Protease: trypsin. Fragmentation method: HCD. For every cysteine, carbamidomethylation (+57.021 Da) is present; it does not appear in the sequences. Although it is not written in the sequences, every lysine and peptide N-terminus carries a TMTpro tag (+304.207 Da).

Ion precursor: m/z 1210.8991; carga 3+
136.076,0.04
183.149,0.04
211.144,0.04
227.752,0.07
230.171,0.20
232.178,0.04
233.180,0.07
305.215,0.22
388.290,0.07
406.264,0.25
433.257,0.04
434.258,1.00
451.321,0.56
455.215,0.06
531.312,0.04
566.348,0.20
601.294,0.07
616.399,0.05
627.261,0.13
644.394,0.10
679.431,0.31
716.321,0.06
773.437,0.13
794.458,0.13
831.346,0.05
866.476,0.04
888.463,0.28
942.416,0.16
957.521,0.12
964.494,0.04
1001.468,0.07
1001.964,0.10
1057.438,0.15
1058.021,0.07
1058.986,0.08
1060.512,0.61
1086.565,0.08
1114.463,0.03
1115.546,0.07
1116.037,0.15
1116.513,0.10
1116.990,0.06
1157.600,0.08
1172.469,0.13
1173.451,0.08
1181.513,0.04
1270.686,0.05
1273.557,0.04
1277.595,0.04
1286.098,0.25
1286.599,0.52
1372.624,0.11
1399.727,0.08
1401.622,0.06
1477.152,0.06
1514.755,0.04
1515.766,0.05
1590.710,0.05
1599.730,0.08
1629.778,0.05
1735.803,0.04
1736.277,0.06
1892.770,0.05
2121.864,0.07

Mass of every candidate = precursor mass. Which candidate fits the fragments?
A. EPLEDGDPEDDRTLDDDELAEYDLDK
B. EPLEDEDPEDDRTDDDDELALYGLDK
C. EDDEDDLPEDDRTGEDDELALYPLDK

A (EPLEDGDPEDDRTLDDDELAEYDLDK).

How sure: high
Ions assigned: b(1) (434.258) | b(7) (1060.512) | y(1) (451.321) | b(9) (1286.599) | y(3) (679.431) | b(5) (888.463) | y(19) 2+ (1286.098) | a(1) (406.264) | tag ion (305.215) | y(2) (566.348) | y(4) (794.458) | b(4) (773.437) | internal PLEDGD (627.261) | y(5) (957.521) | b(3) (644.394) | b(15) 2+ iso1 (1001.964) | y(7) (1157.600) | y(9) (1399.727) | y(6) (1086.565) | b(16) 2+ (1058.986) | y(16) 2+ (1115.546) | y(15) 2+ (1058.021) | b(15) 2+ (1001.468) | internal PLED (455.215) | y(10) iso1 (1515.766) | a(3) (616.399) | y(11) (1629.778) | y(8) (1270.686) | y(10) (1514.755) | b(2) (531.312) | internal PL-CO (183.149) | immonium Y (136.076) | y(19)-NH3 2+ (1277.595) | internal PL (211.144)